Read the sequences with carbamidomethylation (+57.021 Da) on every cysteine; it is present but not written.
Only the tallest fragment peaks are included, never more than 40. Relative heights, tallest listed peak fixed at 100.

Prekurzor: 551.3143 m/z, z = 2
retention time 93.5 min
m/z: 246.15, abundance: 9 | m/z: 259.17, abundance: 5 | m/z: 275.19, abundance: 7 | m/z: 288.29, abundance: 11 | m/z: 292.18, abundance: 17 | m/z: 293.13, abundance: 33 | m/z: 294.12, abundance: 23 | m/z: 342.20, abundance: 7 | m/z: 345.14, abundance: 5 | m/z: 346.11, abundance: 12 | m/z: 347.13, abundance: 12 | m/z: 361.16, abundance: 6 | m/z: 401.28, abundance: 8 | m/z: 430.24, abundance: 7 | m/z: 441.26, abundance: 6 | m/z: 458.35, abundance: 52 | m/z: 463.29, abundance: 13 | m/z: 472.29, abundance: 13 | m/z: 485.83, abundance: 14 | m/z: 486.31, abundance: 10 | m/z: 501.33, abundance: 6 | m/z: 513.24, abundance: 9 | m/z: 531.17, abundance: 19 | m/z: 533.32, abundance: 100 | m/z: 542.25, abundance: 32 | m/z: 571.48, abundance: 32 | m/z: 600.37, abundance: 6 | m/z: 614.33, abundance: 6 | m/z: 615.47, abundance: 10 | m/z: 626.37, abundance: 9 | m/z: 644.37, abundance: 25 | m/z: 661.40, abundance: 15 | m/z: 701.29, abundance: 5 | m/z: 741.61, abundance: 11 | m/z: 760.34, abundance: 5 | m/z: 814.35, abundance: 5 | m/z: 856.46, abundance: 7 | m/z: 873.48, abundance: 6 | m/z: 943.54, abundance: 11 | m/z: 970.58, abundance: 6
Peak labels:
y2 +LR	288.29
y3 +L	401.28
y4 +G	458.35
y5 +I	571.48
y7 +GL	741.61
y8 +D	856.46
y9 +S	943.54
y9++	472.29
b3 +ASS	246.15
b4 +D	361.16
b6 +GL	531.17
b7 +I	644.37
b8 +G	701.29
b9 +L	814.35
y4-NH3	441.26
y9-H2O++	463.29
b6-H2O	513.24
b7-H2O	626.37
p-H2O++	542.25
Best match: ASSDGLIGLLR
ID confidence: 99%
Chemical formula: C47H84N14O16; Calculated monoisotopic mass: 1100.6190 Da; Bond coverage: 7 of 10; Source protein: Myosin motor domain-containing protein (AB1Y20_023412, A0AB34JGY1); Position in protein: 970-980; Taxon: Prymnesium parvum; Measured neutral mass: 1100.614 Da; Residues the ladder does not order: A1-S2, G5-L6, L10-R11

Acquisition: The biological material was derived from Prymnesium parvum. The sample: strain: 12B1; material: lyophilized cell pellet; extract: tryptic peptides (urea/SDS lysate). The peptides come from proteins digested with trypsin. Instrument: Orbitrap Fusion (fragmentation by CID). Low-resolution MS/MS; allow 0.5 m/z on fragment masses.